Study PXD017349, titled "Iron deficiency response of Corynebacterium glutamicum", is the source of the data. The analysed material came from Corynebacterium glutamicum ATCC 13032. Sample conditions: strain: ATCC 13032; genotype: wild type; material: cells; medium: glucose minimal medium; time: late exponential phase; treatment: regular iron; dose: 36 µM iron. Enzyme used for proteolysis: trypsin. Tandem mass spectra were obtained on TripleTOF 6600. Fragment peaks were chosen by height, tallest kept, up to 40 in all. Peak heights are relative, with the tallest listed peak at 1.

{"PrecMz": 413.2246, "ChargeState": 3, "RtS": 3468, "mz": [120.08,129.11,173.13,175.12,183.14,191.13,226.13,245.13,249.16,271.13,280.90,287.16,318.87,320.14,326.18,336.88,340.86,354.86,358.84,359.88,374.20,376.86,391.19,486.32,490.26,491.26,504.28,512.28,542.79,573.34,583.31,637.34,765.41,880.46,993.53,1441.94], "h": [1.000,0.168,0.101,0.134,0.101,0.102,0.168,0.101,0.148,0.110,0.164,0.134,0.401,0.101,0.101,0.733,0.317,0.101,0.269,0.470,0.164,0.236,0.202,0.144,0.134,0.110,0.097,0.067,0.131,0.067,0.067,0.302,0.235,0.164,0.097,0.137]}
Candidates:
1. FPLDKFVSER (confidence 0.90)
Modifications: none
Formula: C58H88N14O16
Monoisotopic mass: 1236.6503 Da
Precursor error: +1.4 ppm
Intensity explained: 15%
Backbone bonds with an ion: 6 of 9
Protein: Zn-dependent alcohol dehydrogenases, class III (Cgl0319, Q8NTI8)
Protein positions: 334-343
Neutral mass: 1236.652 Da
Order not shown by the fragments: F1-P2, K5-F6, S8-E9
Assigned peaks:
| m/z | ion |
|---|---|
| 175.12 | y(1)+ |
| 391.19 | y(3)+ |
| 490.26 | y(4)+ |
| 765.41 | y(6)+ |
| 880.46 | y(7)+ |
| 993.53 | y(8)+ |
| 245.13 | b(2)+ |